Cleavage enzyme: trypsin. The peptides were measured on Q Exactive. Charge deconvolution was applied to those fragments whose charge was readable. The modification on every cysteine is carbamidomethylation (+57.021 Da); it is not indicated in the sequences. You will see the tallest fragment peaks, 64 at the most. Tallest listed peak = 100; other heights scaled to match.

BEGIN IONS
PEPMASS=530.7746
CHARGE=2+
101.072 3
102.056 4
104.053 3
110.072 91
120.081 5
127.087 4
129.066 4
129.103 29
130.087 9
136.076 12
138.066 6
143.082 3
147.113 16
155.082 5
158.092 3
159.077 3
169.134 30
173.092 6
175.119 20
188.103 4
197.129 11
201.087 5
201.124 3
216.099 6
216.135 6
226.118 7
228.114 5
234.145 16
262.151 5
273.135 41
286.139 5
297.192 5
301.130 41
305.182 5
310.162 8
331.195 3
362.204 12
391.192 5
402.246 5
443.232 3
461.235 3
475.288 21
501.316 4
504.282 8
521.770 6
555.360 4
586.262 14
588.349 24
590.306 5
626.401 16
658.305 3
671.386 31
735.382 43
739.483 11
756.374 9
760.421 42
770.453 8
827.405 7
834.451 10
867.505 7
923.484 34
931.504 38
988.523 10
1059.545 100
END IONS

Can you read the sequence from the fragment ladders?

The neutral mass of the precursor (m/z 530.7746, 2+) is 1059.535 Da.

y ions: C-terminus first, starting mass water plus a proton (19.018):
y1 147.113: +128.095 = K
y2 234.145: +87.032 = S
y3 305.182: +71.037 = A
y4 362.204: +57.022 = G
y5 475.288: +113.084 = L/I
y(n) 760.421: +285.133 = possibly E + R, or V + W (order not shown)
y(n) 923.484: +163.063 = Y
MH+ - last y ion: 137.06 = H

We read the b series from the N-terminus, starting from a proton (1.007):
b2 301.130: +300.123 = possibly H + Y, or N + W (order not shown)
b(n) 586.262: +285.132 = possibly E + R, or V + W (order not shown)
b(n) 756.374: +170.112 = possibly A + V, or G + L/I (order not shown)
b(n) 827.405: +71.031 = A
Spacing between the final b ion and MH+ minus water: 215.13 = possibly K + S (order not shown)

Reading, N- to C-terminus: HY<gap 285.132>LGASK (unresolved stretches are given as masses). Leu and Ile weigh the same, so both are written L.

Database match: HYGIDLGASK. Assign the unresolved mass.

The gap of 285.132 is GID, calculated 285.132.
Peptide mass: 1059.535 Da (calculated).

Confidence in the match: 0.99
Fragment ions:
m/z 110.072: Imm-H
m/z 760.421: y8
m/z 273.135: a2
m/z 301.130: b2
m/z 923.484: y9
m/z 129.103: y1-H2O
m/z 475.288: y5
m/z 234.145: y2
m/z 147.113: y1
m/z 586.262: b5
m/z 362.204: y4
m/z 136.076: Imm-Y
m/z 756.374: b7
m/z 130.087: y1-NH3
m/z 827.405: b8
m/z 216.099: internal GAS
m/z 521.770: parent-H2O²⁺
m/z 216.135: y2-H2O
m/z 286.139: internal GID
m/z 305.182: y3
m/z 129.066: internal GA
m/z 101.072: internal GA-CO
m/z 159.077: internal AS